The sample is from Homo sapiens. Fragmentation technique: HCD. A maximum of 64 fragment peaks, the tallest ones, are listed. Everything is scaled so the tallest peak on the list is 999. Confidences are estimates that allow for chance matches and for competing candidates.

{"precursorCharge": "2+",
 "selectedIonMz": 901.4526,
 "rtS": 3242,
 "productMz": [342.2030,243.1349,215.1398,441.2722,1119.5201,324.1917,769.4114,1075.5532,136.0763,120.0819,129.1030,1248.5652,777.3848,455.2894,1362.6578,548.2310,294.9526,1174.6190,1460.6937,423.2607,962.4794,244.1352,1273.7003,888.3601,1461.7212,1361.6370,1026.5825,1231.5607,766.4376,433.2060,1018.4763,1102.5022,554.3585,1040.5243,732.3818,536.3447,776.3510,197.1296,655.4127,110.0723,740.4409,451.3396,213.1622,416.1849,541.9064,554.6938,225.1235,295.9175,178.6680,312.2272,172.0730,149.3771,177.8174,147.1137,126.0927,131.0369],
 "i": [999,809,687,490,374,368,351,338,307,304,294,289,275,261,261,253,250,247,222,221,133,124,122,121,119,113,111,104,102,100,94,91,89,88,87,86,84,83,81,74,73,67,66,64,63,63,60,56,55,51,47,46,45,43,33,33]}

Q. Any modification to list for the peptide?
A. No.

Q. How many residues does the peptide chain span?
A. It has 16 residues.

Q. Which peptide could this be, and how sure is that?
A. EIVVLETLEDIDKNGD
Estimated probability: 90%

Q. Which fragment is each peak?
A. y4 (433.2060), y5 (548.2310), y7 (776.3510), y9 (1018.4763), y10 (1119.5201), y11 (1248.5652), y12 (1361.6370), y13 (1460.6937), b2 (243.1349), b3 (342.2030), b4 (441.2722), b5 (554.3585), b9 (1026.5825), y4-NH3 (416.1849), y8-NH3 (888.3601), y10-NH3 (1102.5022), b2-H2O (225.1235), b3-H2O (324.1917), b4-H2O (423.2607), b5-H2O (536.3447), b7-H2O (766.4376), a2 (215.1398), internal NG (172.0730), internal IV (213.1622), internal IVV (312.2272)